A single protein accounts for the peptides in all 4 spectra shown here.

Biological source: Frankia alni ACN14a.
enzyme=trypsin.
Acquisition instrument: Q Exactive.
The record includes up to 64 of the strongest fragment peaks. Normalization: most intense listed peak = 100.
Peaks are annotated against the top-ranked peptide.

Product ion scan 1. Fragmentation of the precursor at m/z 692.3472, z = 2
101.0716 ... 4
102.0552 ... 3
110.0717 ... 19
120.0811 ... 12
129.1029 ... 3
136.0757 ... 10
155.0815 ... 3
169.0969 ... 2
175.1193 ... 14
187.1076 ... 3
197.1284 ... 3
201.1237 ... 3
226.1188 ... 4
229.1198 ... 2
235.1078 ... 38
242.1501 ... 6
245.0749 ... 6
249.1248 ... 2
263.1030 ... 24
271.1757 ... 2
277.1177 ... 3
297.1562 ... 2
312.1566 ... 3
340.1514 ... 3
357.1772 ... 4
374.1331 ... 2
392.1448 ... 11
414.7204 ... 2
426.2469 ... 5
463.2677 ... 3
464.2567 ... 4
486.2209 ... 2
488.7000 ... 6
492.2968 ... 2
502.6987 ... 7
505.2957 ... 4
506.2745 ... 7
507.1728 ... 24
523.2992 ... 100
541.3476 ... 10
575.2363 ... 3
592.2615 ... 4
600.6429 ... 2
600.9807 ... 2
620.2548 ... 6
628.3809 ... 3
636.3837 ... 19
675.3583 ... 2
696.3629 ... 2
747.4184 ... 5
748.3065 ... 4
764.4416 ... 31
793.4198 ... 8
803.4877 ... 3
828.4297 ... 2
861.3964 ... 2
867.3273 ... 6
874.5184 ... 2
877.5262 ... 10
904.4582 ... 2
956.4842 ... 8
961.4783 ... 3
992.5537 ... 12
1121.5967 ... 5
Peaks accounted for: 175.1193 is y1, 426.2469 is y4, 523.2992 is y5, 636.3837 is y6, 764.4416 is y7, 877.5262 is y8, 992.5537 is y9, 1121.5967 is y10, 263.1030 is b2, 392.1448 is b3, 507.1728 is b4, 620.2548 is b5, 861.3964 is b7, 506.2745 is y5-NH3, 747.4184 is y7-NH3, 374.1331 is b3-H2O, 235.1078 is a2, 592.2615 is a5, 155.0815 is internal-PG, 201.1237 is internal-DI-CO, 229.1198 is internal-DI, 242.1501 is internal-IQ, 245.0749 is internal-ED, 249.1248 is internal-FE-CO, 277.1177 is internal-FE, 357.1772 is internal-DIQ, 486.2209 is internal-EDIQ, 101.0716 is imm. Q, 102.0552 is imm. E, 120.0811 is imm. F
Best candidate: DFEDIQIPPGPR 99%

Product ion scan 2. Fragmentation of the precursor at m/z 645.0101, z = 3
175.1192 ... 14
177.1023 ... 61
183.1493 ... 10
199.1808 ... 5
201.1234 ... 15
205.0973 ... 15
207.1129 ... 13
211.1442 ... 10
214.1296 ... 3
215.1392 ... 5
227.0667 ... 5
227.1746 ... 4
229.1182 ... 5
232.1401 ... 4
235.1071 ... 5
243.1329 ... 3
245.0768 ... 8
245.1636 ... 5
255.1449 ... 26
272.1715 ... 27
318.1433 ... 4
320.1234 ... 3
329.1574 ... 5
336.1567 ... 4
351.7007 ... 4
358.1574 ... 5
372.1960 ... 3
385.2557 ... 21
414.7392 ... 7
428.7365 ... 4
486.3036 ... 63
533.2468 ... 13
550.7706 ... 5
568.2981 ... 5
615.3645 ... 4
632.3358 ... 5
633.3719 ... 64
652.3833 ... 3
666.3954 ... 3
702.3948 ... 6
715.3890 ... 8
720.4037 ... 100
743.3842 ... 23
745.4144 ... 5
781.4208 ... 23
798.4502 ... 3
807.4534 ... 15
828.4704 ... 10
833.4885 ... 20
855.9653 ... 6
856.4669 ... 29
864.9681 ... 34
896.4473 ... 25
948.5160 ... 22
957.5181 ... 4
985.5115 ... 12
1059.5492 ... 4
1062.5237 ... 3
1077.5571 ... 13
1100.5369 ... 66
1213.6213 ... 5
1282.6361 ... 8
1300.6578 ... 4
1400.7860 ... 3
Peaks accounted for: 175.1192 is y1, 272.1715 is y2, 385.2557 is y3, 486.3036 is y4, 633.3719 is y5, 720.4037 is y6, 833.4885 is y7, 948.5160 is y8, 1077.5571 is y9, 1400.7860 is y12, 807.4534 is y14^2, 864.9681 is y15^2, 205.0973 is b2, 320.1234 is b3, 533.2468 is b5, 743.3842 is b7, 372.1960 is b7^2, 856.4669 is b8, 428.7365 is b8^2, 985.5115 is b9, 1100.5369 is b10, 550.7706 is b10^2, 1213.6213 is b11, 1300.6578 is b12, 255.1449 is y2-NH3, 615.3645 is y5-H2O, 702.3948 is y6-H2O, 351.7007 is y6-H2O^2, 1059.5492 is y9-H2O, 798.4502 is y14-H2O^2, 855.9653 is y15-H2O^2, 1282.6361 is b12-H2O, 177.1023 is a2, 715.3890 is a7, 828.4704 is a8, 957.5181 is a9, 183.1493 is internal-PL-CO, 199.1808 is internal-LI-CO, 201.1234 is internal-LS, 207.1129 is internal-SF-CO, 211.1442 is internal-PL, 214.1296 is internal-GR, 215.1392 is internal-TL, 227.0667 is internal-ED-H2O, 227.1746 is internal-LI, 229.1182 is internal-DL, 235.1071 is internal-SF, 243.1329 is internal-IE, 245.0768 is internal-ED, 318.1433 is internal-SFT-H2O, 329.1574 is internal-DGR, 336.1567 is internal-SFT, 568.2981 is internal-PLIED
Best candidate: GFDGRPLIEDLSFTLPR 99%

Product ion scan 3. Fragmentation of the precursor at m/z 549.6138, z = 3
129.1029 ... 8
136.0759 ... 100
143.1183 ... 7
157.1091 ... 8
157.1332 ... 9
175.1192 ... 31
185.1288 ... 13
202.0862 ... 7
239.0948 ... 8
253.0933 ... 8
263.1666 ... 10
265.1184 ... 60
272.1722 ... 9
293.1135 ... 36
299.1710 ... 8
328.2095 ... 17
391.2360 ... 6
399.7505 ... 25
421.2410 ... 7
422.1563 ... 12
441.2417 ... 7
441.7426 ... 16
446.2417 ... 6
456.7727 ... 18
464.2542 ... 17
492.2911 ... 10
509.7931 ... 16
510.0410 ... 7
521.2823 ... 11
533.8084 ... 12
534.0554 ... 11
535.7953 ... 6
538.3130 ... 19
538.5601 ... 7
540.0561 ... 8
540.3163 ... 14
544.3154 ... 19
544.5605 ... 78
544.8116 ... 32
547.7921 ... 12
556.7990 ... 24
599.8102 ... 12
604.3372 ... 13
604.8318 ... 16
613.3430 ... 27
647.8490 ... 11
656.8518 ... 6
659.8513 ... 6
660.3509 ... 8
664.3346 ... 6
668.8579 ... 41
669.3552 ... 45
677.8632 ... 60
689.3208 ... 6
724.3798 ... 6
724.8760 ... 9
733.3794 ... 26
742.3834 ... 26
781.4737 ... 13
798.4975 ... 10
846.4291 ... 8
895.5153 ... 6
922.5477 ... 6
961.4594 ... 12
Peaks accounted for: 175.1192 is y1, 272.1722 is y2, 328.2095 is y5^2, 421.2410 is y7^2, 521.2823 is y9^2, 556.7990 is y10^2, 613.3430 is y11^2, 677.8632 is y12^2, 742.3834 is y13^2, 293.1135 is b2, 422.1563 is b3, 157.1091 is y1-H2O, 547.7921 is y10-H2O^2, 604.3372 is y11-H2O^2, 604.8318 is y11-NH3^2, 668.8579 is y12-H2O^2, 669.3552 is y12-NH3^2, 733.3794 is y13-H2O^2, 265.1184 is a2, 157.1332 is internal-LA-CO, 185.1288 is internal-LA, 136.0759 is imm. Y
Best candidate: YEELAAEADRARPR 99%

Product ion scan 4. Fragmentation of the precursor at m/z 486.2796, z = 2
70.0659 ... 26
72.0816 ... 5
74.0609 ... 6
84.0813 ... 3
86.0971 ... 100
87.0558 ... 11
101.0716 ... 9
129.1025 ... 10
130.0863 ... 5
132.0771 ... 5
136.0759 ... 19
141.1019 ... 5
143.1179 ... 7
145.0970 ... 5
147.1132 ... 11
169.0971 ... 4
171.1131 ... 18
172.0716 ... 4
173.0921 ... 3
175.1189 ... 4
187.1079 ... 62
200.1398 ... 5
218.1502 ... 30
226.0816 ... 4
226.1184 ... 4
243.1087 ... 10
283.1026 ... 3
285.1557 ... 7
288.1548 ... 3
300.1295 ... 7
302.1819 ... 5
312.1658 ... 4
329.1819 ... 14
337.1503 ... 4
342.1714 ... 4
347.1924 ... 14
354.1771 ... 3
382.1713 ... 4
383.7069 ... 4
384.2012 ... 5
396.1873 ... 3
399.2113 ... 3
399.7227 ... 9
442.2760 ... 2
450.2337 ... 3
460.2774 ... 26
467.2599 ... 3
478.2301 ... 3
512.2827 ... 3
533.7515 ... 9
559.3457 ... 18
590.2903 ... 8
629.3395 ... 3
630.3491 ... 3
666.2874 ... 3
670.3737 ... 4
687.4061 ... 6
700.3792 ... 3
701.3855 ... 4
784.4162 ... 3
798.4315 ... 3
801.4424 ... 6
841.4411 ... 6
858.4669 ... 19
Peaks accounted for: 147.1132 is y1, 218.1502 is y2, 347.1924 is y3, 460.2774 is y4, 559.3457 is y5, 687.4061 is y6, 801.4424 is y7, 858.4669 is y8, 171.1131 is b2, 285.1557 is b3, 512.2827 is b5, 129.1025 is y1-H2O, 130.0863 is y1-NH3, 200.1398 is y2-H2O, 329.1819 is y3-H2O, 670.3737 is y6-NH3, 784.4162 is y7-NH3, 841.4411 is y8-NH3, 396.1873 is b4-NH3, 143.1179 is a2, 172.0716 is internal-GN, 243.1087 is internal-NQ, 300.1295 is internal-GNQ, 72.0816 is imm. V, 84.0813 is imm. K-NH3, 86.0971 is imm. L/I, 87.0558 is imm. N, 101.0716 is imm. Q
Best candidate: LGNQVIEAK 99%

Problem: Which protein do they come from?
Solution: Energy-dependent translational throttle protein EttA (ettA, Q0RPN7).

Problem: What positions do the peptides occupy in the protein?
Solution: YEELAAEADRARPR (293-306), DFEDIQIPPGPR (307-318), LGNQVIEAK (319-327), GFDGRPLIEDLSFTLPR (332-348).

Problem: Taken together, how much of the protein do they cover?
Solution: 52 out of 560 residues (9%).